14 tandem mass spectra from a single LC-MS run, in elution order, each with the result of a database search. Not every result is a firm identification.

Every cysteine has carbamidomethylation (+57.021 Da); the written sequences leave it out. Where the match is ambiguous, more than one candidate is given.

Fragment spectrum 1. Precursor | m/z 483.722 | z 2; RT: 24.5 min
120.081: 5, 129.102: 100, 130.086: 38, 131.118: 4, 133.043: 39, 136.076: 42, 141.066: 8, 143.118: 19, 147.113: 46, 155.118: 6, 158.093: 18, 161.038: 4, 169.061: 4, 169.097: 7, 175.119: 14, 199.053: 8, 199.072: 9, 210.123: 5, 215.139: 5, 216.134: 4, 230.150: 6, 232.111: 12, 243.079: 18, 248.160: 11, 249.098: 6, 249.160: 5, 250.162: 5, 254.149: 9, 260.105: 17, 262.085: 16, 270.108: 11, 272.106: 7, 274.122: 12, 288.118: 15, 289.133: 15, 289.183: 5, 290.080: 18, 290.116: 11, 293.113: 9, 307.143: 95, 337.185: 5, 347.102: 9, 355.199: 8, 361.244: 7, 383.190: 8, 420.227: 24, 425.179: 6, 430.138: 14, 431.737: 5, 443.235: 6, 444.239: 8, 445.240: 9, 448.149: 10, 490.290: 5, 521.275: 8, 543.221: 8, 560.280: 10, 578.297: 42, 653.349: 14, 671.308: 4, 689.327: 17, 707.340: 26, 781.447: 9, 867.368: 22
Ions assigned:
ion	m/z
y1 +K	147.113
y2 +C	307.143
y3 +L	420.227
y4 +T	521.275
y5 +G	578.297
y6 +E	707.340
y7 +C	867.368
b2 +VC	260.105
y1-H2O	129.102
y1-NH3	130.086
y2-H2O	289.133
y2-NH3	290.116
y5-H2O	560.280
y6-H2O	689.327
y7-H2O(2+)	425.179
a2	232.111
internal EGT-H2O	270.108
internal EGT	288.118
internal CEG	347.102
internal CEGT	448.149
immonium C(cam)	133.043
Suggested sequence: VCEGTLCK - firm
Modifications: only the fixed ones; Molecular formula: C38H67N11O14S2; Calculated mass: 965.4310 Da; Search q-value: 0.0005

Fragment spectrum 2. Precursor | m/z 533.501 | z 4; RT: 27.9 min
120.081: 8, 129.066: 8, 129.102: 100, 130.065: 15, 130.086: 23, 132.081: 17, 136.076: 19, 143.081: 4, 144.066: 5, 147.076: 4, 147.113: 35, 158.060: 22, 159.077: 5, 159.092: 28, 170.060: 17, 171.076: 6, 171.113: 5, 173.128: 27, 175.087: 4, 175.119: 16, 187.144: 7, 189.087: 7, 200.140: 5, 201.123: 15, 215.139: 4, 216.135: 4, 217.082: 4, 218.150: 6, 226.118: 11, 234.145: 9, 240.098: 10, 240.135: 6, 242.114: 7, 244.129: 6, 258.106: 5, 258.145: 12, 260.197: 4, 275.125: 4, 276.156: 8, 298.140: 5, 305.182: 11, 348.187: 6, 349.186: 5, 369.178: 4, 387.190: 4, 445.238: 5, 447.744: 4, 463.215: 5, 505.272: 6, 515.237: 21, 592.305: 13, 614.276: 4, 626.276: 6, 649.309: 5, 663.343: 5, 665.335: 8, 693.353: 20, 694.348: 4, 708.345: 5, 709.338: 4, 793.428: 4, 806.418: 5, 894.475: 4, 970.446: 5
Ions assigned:
ion	m/z
y1 +K	147.113
y2 +S	234.145
y3 +N	348.187
y4 +D	463.215
y5 +Y	626.276
y8 +TDK	970.446
y1-H2O	129.102
y1-NH3	130.086
y2-H2O	216.135
y6-NH3(2+)	369.178
y10-NH3(2+)	614.276
immonium Y	136.076
immonium W	159.092
Suggested sequence: WDTNKIEHHTDKYDNSK - good
Modifications: none; Molecular formula: C92H135N27O32; Calculated mass: 2129.9766 Da; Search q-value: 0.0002

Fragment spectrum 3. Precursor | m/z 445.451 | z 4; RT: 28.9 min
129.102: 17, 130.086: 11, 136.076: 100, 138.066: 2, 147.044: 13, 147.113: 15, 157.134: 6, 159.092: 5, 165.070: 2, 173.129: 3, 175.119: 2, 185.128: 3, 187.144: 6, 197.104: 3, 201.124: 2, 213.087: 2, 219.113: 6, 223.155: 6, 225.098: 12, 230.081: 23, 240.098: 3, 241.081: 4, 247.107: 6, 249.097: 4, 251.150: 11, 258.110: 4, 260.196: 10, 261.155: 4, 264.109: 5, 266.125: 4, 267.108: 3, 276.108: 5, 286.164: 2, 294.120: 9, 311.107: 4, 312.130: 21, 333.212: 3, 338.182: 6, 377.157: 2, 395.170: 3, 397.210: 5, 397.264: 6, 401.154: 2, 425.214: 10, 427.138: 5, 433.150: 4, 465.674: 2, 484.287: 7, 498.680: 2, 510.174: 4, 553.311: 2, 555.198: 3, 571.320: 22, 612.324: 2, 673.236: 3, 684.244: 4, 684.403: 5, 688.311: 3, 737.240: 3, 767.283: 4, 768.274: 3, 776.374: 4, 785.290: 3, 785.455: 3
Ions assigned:
ion	m/z
y1 +K	147.113
y2 +L	260.196
y4 +SH	484.287
y5 +S	571.320
y5(2+)	286.164
y6 +I	684.403
y7 +T	785.455
b2 +YM(+15.99)	311.107
b5 +CEH	737.240
b6(2+) +Q	433.150
y1-H2O	129.102
y1-NH3	130.086
y5-H2O	553.311
b2-CH4SO	247.107
b5-CH4SO	673.236
internal IS-CO	173.129
internal SH-CO	197.104
internal IS	201.124
internal HL-CO	223.155
internal SH	225.098
internal QE-H2O	240.098
internal EH-H2O	249.097
internal HL	251.150
internal QE	258.110
internal HQ	266.125
internal EH	267.108
internal SSH-H2O	294.120
internal SSH	312.130
internal SHL	338.182
internal EHQ-H2O	377.157
internal EHQ	395.170
internal ISSH	425.214
internal CEH	427.138
internal CEHQ	555.198
immonium Y	136.076
Suggested sequence: YM(+15.99)CEHQETISSHLK - firm
Modifications: oxidation on M2; Molecular formula: C74H115N21O26S2; Calculated mass: 1777.7764 Da; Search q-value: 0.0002

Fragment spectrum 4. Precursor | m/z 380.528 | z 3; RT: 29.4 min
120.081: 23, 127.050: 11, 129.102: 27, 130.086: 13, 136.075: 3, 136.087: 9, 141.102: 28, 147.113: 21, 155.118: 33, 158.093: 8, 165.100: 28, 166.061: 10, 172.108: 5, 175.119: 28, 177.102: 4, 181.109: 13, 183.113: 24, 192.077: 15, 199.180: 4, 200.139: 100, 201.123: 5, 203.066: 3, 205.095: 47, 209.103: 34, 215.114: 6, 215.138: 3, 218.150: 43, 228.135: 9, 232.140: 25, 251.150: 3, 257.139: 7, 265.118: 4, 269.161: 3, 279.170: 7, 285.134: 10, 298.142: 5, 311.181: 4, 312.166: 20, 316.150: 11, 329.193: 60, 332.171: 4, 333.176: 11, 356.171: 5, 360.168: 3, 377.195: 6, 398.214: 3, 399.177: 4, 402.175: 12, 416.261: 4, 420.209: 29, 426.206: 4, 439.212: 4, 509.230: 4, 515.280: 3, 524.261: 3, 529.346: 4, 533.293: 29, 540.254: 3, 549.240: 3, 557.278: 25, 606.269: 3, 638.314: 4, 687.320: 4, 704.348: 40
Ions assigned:
ion	m/z
y1 +R	175.119
y2 +G	232.140
y3 +P	329.193
y3(2+)	165.100
y6 +GGN	557.278
y7 +F	704.348
b2 +NI	228.135
y1-NH3	158.093
y2-NH3	215.114
y3-H2O	311.181
y3-NH3	312.166
y4-NH3	426.206
y6-NH3	540.254
y7-NH3	687.320
a2	200.139
internal FG-CO	177.102
internal AH-CO	181.109
internal FG	205.095
internal AH	209.103
internal HF-CO	257.139
internal HF	285.134
internal AHF	356.171
internal HFGG	399.177
immonium F	120.081
Suggested sequence: NIAHFGGNPGR - firm
Modifications: none; Molecular formula: C49H74N18O14; Calculated mass: 1138.5632 Da; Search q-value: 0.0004

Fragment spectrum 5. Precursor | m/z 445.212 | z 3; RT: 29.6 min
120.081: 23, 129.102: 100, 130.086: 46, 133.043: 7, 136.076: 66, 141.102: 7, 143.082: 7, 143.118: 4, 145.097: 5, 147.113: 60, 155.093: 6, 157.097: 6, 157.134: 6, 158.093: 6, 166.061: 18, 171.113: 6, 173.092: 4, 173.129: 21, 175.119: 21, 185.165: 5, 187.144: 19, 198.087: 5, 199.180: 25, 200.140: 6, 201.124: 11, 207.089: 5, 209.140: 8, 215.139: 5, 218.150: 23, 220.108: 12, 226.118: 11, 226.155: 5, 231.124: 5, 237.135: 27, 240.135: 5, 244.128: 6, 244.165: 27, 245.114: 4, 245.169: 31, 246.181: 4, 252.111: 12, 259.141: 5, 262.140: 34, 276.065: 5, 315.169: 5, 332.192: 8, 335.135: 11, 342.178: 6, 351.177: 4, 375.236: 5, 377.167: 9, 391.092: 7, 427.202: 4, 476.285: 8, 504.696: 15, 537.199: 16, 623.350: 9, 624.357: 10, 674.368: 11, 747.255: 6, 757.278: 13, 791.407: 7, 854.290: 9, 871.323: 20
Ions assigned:
ion	m/z
y1 +K	147.113
y2 +D	262.140
y3 +D	377.167
y4 +C	537.199
y6 +GY	757.278
y7 +N	871.323
y8(2+) +H	504.696
y1-H2O	129.102
y1-NH3	130.086
y2-H2O	244.128
y2-NH3	245.114
a2	199.180
internal NGY	335.135
internal VHN	351.177
internal CDD	391.092
immonium C(cam)	133.043
immonium Y	136.076
Suggested sequence: LIVHNGYCDDK - firm
Modifications: only the fixed ones; Molecular formula: C57H88N16O19S; Calculated mass: 1332.6132 Da; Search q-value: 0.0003

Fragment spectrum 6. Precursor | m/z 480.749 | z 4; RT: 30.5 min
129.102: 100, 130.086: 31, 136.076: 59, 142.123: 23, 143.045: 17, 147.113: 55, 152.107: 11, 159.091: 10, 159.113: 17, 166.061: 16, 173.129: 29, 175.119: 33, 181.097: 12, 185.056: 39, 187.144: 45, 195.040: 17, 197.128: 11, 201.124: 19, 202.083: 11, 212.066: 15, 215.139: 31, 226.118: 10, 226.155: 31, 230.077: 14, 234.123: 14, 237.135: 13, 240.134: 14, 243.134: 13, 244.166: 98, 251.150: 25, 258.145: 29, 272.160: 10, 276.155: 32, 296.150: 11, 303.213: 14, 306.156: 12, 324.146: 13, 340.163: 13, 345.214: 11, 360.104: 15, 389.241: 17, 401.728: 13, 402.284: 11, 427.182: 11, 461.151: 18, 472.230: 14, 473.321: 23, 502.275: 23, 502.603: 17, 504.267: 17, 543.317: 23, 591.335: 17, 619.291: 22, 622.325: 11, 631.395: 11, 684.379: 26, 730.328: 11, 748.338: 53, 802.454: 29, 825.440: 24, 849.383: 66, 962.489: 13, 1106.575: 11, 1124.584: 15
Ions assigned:
ion	m/z
y1 +K	147.113
y2 +P	244.166
y3 +T	345.214
y5 +PT	543.317
y5(2+)	272.160
y10(2+)	591.335
y11(2+) +W	684.379
y12(3+) +H	502.275
y13(2+) +V	802.454
b2 +DN	230.077
y1-H2O	129.102
y1-NH3	130.086
y2-H2O	226.155
b2-H2O	212.066
a2	202.083
internal WER	472.230
immonium W	159.091
Suggested sequence: DNSVHWERPQKPTTPK - firm
Modifications: none; Molecular formula: C84H130N26O26; Calculated mass: 1918.9650 Da; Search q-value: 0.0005

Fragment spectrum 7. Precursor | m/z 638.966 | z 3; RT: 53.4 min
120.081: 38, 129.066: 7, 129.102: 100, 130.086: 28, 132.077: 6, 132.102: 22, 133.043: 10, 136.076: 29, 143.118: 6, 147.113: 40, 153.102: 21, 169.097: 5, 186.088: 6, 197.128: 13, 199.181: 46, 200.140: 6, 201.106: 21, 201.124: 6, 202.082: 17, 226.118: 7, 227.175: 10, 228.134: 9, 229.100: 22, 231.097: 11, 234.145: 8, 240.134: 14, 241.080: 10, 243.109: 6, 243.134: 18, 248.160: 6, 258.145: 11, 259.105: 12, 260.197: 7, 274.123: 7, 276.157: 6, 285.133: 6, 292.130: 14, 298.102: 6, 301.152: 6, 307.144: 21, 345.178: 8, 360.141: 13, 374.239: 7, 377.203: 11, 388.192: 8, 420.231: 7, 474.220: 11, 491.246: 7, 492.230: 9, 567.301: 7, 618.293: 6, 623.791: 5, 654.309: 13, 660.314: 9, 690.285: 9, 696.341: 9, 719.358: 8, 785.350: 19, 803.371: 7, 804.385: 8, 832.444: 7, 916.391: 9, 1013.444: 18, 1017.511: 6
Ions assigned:
ion	m/z
y1 +K	147.113
y2 +S	234.145
y4 +QE	491.246
y5 +Y	654.309
y6 +M	785.350
y7 +M	916.391
y8 +P	1013.444
b2 +AN	186.088
b6	690.285
b7 +L	803.371
y1-H2O	129.102
y1-NH3	130.086
y3-H2O	345.178
y4-NH3	474.220
internal PMM	360.141
immonium C(cam)	133.043
immonium Y	136.076
Suggested sequence: ANKESCLVPMMYQESK - firm
Modifications: only the fixed ones; Molecular formula: C80H131N21O27S3; Calculated mass: 1913.8685 Da; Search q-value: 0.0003
Looks chimeric with: LLNSGINQDKLNLDTEK, 3+, precursor 639.01. Ions: b2 227.175, y2 276.157, y3 377.203, y4 492.230, y6 719.358, y7 832.444

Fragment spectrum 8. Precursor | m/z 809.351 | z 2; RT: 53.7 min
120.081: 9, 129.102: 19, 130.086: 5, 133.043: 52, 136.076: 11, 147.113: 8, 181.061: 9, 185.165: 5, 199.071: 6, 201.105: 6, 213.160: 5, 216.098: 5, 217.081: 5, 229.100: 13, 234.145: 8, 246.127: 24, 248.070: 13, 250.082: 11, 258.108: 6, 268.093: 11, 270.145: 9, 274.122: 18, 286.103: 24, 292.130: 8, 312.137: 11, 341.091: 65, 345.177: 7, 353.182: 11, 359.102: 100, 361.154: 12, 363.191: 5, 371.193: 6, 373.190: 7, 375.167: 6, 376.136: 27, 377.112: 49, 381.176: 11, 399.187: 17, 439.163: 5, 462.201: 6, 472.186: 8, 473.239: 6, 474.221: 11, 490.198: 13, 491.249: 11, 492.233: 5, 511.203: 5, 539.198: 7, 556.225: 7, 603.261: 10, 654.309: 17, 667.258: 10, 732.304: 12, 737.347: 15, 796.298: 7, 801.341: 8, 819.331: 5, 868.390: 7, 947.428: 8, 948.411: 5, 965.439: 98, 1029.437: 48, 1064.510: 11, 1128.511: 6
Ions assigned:
ion	m/z
y1 +K	147.113
y2 +S	234.145
y3 +E	363.191
y4 +Q	491.249
y5 +Y	654.309
y6 +M(+15.99)	801.341
y8 +PM	1029.437
y9 +V	1128.511
b2 +ES	217.081
b3 +C	377.112
b4 +L	490.198
y1-H2O	129.102
y1-NH3	130.086
y3-H2O	345.177
y4-H2O	473.239
y4-NH3	474.221
y6-CH4SO	737.347
y7-CH4SO	868.390
y8-CH4SO	965.439
y9-CH4SO	1064.510
b2-H2O	199.071
b3-H2O	359.102
b4-H2O	472.186
a4	462.201
internal SCL	361.154
internal CLV	373.190
internal PMM(+15.99)	376.136
internal M(+15.99)YQ	439.163
internal PMM(+15.99)Y	539.198
internal PMM(+15.99)YQ	667.258
internal PMM(+15.99)YQE	796.298
immonium C(cam)	133.043
immonium Y	136.076
Suggested sequence: ESCLVPMM(+15.99)YQESK - good; ESCLVPM(+15.99)MYQESK - speculative
Modifications: oxidation on M8; Molecular formula: C67H108N16O24S3; Calculated mass: 1616.6885 Da; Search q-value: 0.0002

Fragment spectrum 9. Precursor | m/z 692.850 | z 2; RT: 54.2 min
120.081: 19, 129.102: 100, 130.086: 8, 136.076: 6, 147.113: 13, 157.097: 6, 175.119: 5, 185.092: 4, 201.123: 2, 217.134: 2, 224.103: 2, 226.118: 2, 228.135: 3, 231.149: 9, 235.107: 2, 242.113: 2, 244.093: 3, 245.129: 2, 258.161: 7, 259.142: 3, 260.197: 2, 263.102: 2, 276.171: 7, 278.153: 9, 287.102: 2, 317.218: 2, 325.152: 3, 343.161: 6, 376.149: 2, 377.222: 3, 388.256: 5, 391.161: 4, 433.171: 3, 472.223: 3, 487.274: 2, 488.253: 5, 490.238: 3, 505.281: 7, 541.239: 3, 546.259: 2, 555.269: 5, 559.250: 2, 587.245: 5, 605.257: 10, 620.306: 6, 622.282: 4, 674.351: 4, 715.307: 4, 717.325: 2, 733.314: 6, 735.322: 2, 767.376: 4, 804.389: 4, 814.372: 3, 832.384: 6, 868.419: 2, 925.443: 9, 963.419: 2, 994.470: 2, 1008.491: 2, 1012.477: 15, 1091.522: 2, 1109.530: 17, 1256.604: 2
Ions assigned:
ion	m/z
y1 +K	147.113
y2 +M	278.153
y3 +V	377.222
y4 +Q	505.281
y5 +D	620.306
y6 +F	767.376
y7 +T	868.419
y8 +G	925.443
y9 +S	1012.477
y10 +P	1109.530
y10(2+)	555.269
y11 +F	1256.604
b2 +KF	276.171
y1-H2O	129.102
y1-NH3	130.086
y4-H2O	487.274
y4-NH3	488.253
y9-H2O	994.470
y10-H2O	1091.522
y10-H2O(2+)	546.259
b2-H2O	258.161
b2-NH3	259.142
internal PSG-H2O	224.103
internal PSG	242.113
internal DQV	343.161
internal FDQ	391.161
internal PSGTFD	605.257
immonium F	120.081
Suggested sequence: KFPSGTFDQVMK - firm
Modifications: none; Molecular formula: C63H97N15O18S; Calculated mass: 1383.6857 Da; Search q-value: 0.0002

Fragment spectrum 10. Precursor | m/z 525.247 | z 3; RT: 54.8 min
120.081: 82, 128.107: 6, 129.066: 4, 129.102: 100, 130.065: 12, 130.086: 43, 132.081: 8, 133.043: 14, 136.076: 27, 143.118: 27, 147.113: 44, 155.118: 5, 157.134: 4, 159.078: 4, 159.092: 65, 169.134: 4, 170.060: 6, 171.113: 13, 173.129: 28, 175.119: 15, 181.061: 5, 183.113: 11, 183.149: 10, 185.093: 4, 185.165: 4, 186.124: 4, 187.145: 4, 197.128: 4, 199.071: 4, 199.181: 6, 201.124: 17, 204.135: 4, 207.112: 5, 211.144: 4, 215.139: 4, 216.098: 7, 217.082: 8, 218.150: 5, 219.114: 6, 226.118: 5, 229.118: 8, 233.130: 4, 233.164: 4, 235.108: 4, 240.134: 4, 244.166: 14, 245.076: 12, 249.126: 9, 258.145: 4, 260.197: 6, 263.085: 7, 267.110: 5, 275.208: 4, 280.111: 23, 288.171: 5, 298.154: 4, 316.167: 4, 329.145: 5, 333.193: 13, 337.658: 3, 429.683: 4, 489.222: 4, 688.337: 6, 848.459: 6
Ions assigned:
ion	m/z
y1 +K	147.113
y2 +W	333.193
y1-H2O	129.102
y1-NH3	130.086
y2-NH3	316.167
b7-H2O(2+)	429.683
a1	133.043
a2	280.111
immonium F	120.081
immonium W	159.092
Suggested sequence: CFKEHSSFAFWK - tentative

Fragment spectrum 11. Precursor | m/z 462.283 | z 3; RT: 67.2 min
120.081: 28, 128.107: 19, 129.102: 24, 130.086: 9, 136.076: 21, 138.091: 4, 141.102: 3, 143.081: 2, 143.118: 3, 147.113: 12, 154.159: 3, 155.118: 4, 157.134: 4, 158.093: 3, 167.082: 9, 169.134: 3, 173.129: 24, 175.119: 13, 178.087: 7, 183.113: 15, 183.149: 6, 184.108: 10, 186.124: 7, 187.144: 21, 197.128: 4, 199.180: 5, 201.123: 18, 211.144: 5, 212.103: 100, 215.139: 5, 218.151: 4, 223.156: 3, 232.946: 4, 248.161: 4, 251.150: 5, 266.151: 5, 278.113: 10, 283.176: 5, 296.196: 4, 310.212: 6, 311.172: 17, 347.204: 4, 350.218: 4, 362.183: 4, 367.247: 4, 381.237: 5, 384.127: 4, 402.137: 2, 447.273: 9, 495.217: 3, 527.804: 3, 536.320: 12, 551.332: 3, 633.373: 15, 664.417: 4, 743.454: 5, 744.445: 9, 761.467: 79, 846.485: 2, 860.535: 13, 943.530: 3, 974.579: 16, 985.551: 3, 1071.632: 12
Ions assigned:
ion	m/z
y1 +K	147.113
y2 +T	248.161
y4 +RF	551.332
y5 +I	664.417
y6 +P	761.467
y6(2+)	381.237
y7 +V	860.535
y8 +N	974.579
y9 +P	1071.632
y9(2+)	536.320
b2 +VT	201.123
y1-H2O	129.102
y1-NH3	130.086
y6-H2O	743.454
y6-NH3	744.445
y9-NH3(2+)	527.804
b2-H2O	183.113
b3-H2O	296.196
a2	173.129
internal VP-CO	169.134
internal IP-CO	183.149
internal PN-CO	184.108
internal TI-CO	187.144
internal VP	197.128
internal IP	211.144
internal PN	212.103
internal TI	215.139
internal VPI	310.212
internal PNV	311.172
internal PIR	367.247
immonium F	120.081
Suggested sequence: VTIPNVPIRFTK - firm
Modifications: none; Molecular formula: C65H109N17O16; Calculated mass: 1383.8238 Da; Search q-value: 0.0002

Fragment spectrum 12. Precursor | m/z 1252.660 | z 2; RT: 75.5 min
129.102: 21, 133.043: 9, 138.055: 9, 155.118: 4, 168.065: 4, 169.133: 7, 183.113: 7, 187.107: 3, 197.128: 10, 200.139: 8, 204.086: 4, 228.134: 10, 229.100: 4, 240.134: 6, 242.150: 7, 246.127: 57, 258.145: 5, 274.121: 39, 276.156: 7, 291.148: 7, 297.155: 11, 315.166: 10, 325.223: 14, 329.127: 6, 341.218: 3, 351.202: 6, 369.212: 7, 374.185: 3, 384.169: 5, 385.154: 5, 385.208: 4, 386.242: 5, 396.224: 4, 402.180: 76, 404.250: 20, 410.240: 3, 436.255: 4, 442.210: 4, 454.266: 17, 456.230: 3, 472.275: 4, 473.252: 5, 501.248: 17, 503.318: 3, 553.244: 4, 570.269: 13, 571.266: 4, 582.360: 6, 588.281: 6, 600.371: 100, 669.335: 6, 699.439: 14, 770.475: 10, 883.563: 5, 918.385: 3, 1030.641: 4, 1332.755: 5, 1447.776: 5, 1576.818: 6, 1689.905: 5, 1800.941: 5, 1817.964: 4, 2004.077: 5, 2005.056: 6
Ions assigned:
ion	m/z
y2 +EK	276.156
y3 +K	404.250
y4 +V	503.318
y5 +P	600.371
y6 +V	699.439
y7 +A	770.475
y8 +L	883.563
y12	1332.755
y13 +D	1447.776
y14 +E	1576.818
y15 +L	1689.905
y16 +Q	1817.964
y18 +SV	2004.077
b2 +CI	274.121
b3 +Q	402.180
b4 +V	501.248
b5 +S	588.281
y1-H2O	129.102
y2-H2O	258.145
y3-H2O	386.242
y5-H2O	582.360
y16-NH3	1800.941
b3-H2O	384.169
b3-NH3	385.154
b5-H2O	570.269
b6-H2O	669.335
a1	133.043
a2	246.127
a3	374.185
a4	473.252
internal VP-CO	169.133
internal VS	187.107
internal VP	197.128
internal QV-CO	200.139
internal QV	228.134
internal IQ	242.150
internal QVS-H2O	297.155
internal QVS	315.166
internal PVK	325.223
internal IQV	341.218
internal PVKE	454.266
Suggested sequence: CIQVSVQLEDSSQFLAVPVKEK - firm
Modifications: only the fixed ones; Molecular formula: C110H182N28O36S; Calculated mass: 2503.2992 Da; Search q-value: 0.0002

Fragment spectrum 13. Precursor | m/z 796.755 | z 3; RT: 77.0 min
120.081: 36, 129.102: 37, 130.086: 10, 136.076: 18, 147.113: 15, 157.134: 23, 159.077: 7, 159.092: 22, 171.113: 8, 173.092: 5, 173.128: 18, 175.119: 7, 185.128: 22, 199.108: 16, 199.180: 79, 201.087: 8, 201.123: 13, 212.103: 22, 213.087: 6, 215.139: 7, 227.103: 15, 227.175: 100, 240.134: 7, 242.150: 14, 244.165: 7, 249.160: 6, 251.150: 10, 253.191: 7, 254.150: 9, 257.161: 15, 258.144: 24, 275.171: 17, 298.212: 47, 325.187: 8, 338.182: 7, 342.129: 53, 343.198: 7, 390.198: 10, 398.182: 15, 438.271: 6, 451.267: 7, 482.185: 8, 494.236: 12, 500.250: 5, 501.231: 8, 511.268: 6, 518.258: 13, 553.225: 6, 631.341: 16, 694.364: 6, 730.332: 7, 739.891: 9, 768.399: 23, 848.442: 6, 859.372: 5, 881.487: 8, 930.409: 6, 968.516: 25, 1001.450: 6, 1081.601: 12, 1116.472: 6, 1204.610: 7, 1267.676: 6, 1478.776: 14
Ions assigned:
ion	m/z
y1 +K	147.113
y2 +Q	275.171
y3 +D	390.198
y4 +Q	518.258
y5 +L	631.341
y6 +H	768.399
y7 +L	881.487
y8 +S	968.516
y9 +L	1081.601
y10 +W	1267.676
y12 +PN	1478.776
y12(2+)	739.891
b2 +LL	227.175
b3 +A	298.212
y1-H2O	129.102
y1-NH3	130.086
y2-H2O	257.161
y2-NH3	258.144
y4-H2O	500.250
y4-NH3	501.231
a2	199.180
internal LA-CO	157.134
internal GT	159.077
internal LG	171.113
internal LS-CO	173.128
internal LA	185.128
internal TP	199.108
internal LS	201.123
internal PN	212.103
internal DP	213.087
internal PE	227.103
internal LQ	242.150
internal LH	251.150
internal SLH	338.182
internal PED	342.129
internal ALGT	343.198
internal PNW	398.182
internal LSLH	451.267
internal HLQD	494.236
internal PNWL	511.268
internal PEDPN	553.225
immonium W	159.092
Suggested sequence: LLALGTPEDPNWLSLHLQDQK - firm
Modifications: none; Molecular formula: C108H170N28O33; Calculated mass: 2387.2485 Da; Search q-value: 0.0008

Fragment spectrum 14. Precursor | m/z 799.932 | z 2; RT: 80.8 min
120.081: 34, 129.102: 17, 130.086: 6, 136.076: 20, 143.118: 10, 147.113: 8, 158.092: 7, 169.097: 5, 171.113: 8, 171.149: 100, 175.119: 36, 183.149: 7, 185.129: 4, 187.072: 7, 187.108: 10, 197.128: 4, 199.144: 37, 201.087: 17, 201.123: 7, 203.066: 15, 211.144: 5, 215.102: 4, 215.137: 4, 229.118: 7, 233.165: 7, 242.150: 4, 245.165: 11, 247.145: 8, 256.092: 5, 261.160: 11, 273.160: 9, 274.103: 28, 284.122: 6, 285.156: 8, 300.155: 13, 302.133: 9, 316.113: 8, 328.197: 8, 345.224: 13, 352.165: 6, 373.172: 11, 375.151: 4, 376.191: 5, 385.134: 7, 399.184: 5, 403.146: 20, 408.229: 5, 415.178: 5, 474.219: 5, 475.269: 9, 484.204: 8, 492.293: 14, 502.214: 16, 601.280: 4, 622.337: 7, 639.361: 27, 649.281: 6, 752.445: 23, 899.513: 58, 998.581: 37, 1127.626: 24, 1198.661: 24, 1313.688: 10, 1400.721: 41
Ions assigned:
ion	m/z
y1 +R	175.119
y3 +GI	345.224
y4 +F	492.293
y5 +F	639.361
y6 +I	752.445
y7 +F	899.513
y8 +V	998.581
y9 +E	1127.626
y10 +A	1198.661
y11 +D	1313.688
y12 +S	1400.721
b2 +VV	199.144
b6	601.280
y1-NH3	158.092
y3-NH3	328.197
y4-NH3	475.269
y5-NH3	622.337
a2	171.149
internal GI-CO	143.118
internal VS-H2O	169.097
internal GI	171.113
internal DA	187.072
internal VS	187.108
internal AE	201.087
internal EV-CO	201.123
internal SD	203.066
internal EV	229.118
internal FI-CO	233.165
internal VF	247.145
internal SDA-H2O	256.092
internal FI	261.160
internal SDA	274.103
internal VSD-H2O	284.122
internal AEV	300.155
internal VSD	302.133
internal DAE	316.113
internal FFG	352.165
internal VSDA	373.172
internal SDAE	403.146
internal FIF	408.229
immonium F	120.081
Suggested sequence: VVSDAEVFIFFGIR - firm
Modifications: none; Molecular formula: C77H115N17O20; Calculated mass: 1597.8504 Da; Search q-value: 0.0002

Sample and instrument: Proteins were digested with trypsin. Instrument: Q Exactive.